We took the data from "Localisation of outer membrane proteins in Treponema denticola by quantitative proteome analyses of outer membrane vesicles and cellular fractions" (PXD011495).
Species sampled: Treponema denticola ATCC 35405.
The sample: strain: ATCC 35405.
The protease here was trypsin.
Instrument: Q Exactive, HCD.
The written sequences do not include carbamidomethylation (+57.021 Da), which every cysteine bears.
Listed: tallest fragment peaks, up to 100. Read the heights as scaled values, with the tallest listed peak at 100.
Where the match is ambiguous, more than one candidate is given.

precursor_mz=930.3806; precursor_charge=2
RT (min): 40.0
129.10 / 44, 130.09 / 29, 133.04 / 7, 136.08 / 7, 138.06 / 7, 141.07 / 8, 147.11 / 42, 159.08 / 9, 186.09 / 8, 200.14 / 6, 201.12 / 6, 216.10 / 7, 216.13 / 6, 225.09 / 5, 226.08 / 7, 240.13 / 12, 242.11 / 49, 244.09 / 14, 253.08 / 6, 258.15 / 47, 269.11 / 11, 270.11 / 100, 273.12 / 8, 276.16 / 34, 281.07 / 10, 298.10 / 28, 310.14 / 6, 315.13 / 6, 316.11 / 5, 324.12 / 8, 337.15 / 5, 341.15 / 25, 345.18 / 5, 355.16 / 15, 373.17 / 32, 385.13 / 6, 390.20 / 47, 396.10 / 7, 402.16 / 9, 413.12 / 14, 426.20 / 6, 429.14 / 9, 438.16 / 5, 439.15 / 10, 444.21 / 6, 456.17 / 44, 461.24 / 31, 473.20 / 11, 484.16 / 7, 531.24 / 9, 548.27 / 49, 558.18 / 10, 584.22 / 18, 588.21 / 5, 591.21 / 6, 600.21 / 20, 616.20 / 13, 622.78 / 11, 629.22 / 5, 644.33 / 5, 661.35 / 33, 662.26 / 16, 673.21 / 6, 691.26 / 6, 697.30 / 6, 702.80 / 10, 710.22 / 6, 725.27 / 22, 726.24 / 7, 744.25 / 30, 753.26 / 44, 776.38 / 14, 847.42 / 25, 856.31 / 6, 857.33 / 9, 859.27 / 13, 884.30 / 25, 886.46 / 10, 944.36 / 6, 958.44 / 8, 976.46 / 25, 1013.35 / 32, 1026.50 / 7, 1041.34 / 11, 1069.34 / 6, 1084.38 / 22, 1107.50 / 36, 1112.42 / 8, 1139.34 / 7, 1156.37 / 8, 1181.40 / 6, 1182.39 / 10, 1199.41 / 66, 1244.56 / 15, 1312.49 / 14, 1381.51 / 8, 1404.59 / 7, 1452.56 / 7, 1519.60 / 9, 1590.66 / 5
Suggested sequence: [+26.0157]-NEADCHMEADISANEK
Estimated probability: 75%
Precursor neutral mass: 1858.747 Da
Annotation:
y1 +K 147.11
y2 +E 276.16
y3 +N 390.20
y4 +A 461.24
y5 +S 548.27
y6 +I 661.35
y7 +D 776.38
y8 +A 847.42
y9 +E 976.46
y10 +M 1107.50
y11 +H 1244.56
y11++ 622.78
y12 +C 1404.59
y12++ 702.80
y13 +D 1519.60
y14 +A 1590.66
b1 +[+26.0157]-N 141.07
b2 +E 270.11
b3 +A 341.15
b4 +D 456.17
b5 +C 616.20
b6 +H 753.26
b7 +M 884.30
b8 +E 1013.35
b9 +A 1084.38
b10 +D 1199.41
b10++ 600.21
b11 +I 1312.49
b15++ 857.33
y1-H2O 129.10
y1-NH3 130.09
y2-H2O 258.15
y3-NH3 373.17
y4-NH3 444.21
y5-NH3 531.24
y6-NH3 644.33
y9-H2O 958.44
b2-NH3 253.08
b3-NH3 324.12
b4-H2O 438.16
b4-NH3 439.15
b10-H2O 1181.40
b10-NH3 1182.39
b10-H2O++ 591.21
b12-H2O 1381.51
b12-H2O++ 691.26
b13-H2O 1452.56
a2 242.11
a5 588.21
a6 725.27
a7 856.31
int SA 159.08
int AN 186.09
int IS 201.12
int NE-CO 216.10
int NE-H2O 226.08
int NE 244.09
int HM 269.11
int SAN 273.12
int CH 298.10
int ANE 315.13
int EAD 316.11
int SANE 402.16
int DCH 413.12
int CHM 429.14
int ADCH 484.16
int CHME 558.18
imm. C(cam) 133.04